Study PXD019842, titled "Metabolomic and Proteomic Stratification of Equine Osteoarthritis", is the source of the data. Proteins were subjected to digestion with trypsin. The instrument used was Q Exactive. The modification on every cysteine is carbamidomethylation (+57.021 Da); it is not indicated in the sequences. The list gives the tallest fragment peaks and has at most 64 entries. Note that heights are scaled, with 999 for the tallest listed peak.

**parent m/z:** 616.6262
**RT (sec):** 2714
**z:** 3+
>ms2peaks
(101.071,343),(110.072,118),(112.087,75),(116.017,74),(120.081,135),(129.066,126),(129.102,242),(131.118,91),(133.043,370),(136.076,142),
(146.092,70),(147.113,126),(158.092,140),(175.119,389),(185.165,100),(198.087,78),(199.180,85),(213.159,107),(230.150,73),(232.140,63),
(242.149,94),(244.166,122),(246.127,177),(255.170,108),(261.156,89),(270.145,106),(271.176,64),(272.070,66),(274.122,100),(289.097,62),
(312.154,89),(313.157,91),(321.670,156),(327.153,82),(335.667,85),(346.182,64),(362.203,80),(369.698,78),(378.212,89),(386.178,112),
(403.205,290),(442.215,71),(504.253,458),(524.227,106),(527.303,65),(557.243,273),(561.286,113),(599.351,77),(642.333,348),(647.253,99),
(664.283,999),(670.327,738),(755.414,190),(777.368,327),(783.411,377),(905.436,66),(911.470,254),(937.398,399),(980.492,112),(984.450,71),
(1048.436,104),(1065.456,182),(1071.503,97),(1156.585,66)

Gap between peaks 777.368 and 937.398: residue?
The step is 160.030; cysteine (C) with carbamidomethylation has residue mass 160.031 and matches it.

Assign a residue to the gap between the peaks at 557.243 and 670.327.
With a residue mass of 113.084, leucine or isoleucine (L/I) matches the gap of 113.084.

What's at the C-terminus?
Arginine, written R.

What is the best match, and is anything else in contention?
DNRGNLLQCICTGNGR (prob. 0.99)

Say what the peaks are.
Q immonium at 101.071, R-NH3 immonium at 112.087, C(cam) immonium at 133.043, y1-NH3 at 158.092, y1 at 175.119, y2 at 232.140, int. LQ at 242.149, int. CI-CO at 246.127, int. CI at 274.122, int. QC at 289.097, b6-NH3++ at 327.153, b6++ at 335.667, y3 at 346.182, b3 at 386.178, y4 at 403.205, int. NRGN at 442.215, y5 at 504.253, y9-H2O++ at 524.227, b5 at 557.243, a6 at 642.333, y6-NH3 at 647.253, y6 at 664.283, b6 at 670.327, a7 at 755.414, y7 at 777.368, b7 at 783.411, b8 at 911.470, y8 at 937.398, y9-NH3 at 1048.436, y9 at 1065.456, b9 at 1071.503